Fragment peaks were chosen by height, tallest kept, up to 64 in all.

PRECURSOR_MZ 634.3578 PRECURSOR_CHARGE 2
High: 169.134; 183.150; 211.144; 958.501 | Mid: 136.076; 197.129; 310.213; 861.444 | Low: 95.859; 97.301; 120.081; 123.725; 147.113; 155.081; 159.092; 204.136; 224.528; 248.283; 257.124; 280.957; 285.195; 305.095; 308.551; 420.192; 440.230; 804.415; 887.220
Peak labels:
mz,ion
147.113,y1 +K
804.415,y6
861.444,y7 +G
958.501,y8 +P
211.144,b2 +LP
310.213,b3 +V
183.150,a2
155.081,internal-PG
169.134,internal-PV-CO
197.129,internal-PV
440.230,internal-VPGW
159.092,immonium W
Assignment: LPVPGWVD[Carbamidomethyl]TVK
Probability correct: 65%
Also possible: another sequence or form, 35%

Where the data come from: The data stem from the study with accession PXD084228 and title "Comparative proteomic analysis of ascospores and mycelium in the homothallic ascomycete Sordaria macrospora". The sample material stems from Sordaria macrospora. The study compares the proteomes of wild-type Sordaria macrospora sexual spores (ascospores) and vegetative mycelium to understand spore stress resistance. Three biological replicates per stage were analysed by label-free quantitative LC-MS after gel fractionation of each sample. Sample conditions: genotype: wild type; medium: SWG medium. The protease here was trypsin. Acquisition details: instrument Q Exactive HF, fragmentation HCD.